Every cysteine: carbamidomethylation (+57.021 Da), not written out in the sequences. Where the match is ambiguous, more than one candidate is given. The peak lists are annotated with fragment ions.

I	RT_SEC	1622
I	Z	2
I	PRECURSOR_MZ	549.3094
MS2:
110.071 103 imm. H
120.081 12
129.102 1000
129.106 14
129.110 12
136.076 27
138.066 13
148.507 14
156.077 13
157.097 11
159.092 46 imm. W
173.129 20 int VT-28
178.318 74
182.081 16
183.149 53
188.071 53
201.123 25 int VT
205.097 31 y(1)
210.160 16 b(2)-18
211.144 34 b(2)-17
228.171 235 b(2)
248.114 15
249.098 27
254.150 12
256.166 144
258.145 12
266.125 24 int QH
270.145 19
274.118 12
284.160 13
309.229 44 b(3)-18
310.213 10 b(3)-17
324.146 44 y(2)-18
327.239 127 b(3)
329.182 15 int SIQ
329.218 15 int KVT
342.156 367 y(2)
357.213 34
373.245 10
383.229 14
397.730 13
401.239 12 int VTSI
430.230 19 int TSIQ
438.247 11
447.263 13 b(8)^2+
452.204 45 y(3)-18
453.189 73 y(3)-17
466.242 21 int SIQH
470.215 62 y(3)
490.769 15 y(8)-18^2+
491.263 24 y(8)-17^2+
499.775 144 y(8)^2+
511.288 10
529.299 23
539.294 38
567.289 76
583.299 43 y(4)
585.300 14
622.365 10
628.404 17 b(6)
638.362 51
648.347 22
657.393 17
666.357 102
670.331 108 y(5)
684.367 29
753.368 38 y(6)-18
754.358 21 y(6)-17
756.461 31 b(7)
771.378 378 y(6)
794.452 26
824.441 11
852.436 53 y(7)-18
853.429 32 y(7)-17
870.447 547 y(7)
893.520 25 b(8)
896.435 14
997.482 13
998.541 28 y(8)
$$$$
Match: VKVTSIQHW
Confidence in the match: 99%
Alternative assignments: n/a
Modified residues: none | Chemical formula: C51H80N14O13 | Monoisotopic mass: 1096.6029 Da | Error: +1.2 ppm | Bonds covered: 8 of 8 | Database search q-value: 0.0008 | From protein: Haptoglobin-related protein (HPR, P00739) | Location: 332-340 | Species: Homo sapiens

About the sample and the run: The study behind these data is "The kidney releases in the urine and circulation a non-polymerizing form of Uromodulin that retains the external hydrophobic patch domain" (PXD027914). The sample comes from Homo sapiens. The sample: method: Orbitrap Fusion Lumos, chymotrypsin digest, EThcD. Enzymatic digestion was performed using chymotrypsin. Fragmentation: HCD.